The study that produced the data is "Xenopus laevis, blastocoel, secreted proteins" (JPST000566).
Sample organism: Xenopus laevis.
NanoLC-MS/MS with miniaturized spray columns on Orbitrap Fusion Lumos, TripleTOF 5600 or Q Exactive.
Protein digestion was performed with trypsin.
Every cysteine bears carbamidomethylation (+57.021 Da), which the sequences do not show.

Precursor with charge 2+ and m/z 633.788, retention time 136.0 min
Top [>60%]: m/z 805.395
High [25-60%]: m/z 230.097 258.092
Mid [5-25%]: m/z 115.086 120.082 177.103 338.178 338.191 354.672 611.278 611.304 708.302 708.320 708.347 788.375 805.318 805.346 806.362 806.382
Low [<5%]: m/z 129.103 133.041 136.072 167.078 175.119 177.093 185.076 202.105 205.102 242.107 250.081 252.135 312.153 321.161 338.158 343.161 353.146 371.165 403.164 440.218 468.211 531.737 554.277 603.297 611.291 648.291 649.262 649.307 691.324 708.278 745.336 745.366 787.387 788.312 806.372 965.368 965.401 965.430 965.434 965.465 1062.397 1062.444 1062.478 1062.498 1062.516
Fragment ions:
175.119 y1
338.178 y2
554.277 y4
611.278 y5
708.320 y6
354.672 y6(2+)
805.395 y7
965.401 y8
1062.478 y9
531.737 y9(2+)
205.102 b2
321.161 y2-NH3
691.324 y6-NH3
787.387 y7-H2O
788.375 y7-NH3
177.103 a2
230.097 internal PC-CO
252.135 internal PPG
258.092 internal PC
468.211 internal PPGSE
120.082 imm F
133.041 imm C(cam)
Plausible peptides:
- GFPCPPGSEYR (firm, 99%)
PTMs: only the fixed ones
Monoisotopic mass: 1265.5499 Da
Intensity explained: 60%
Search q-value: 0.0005
Observed mass: 1265.561 Da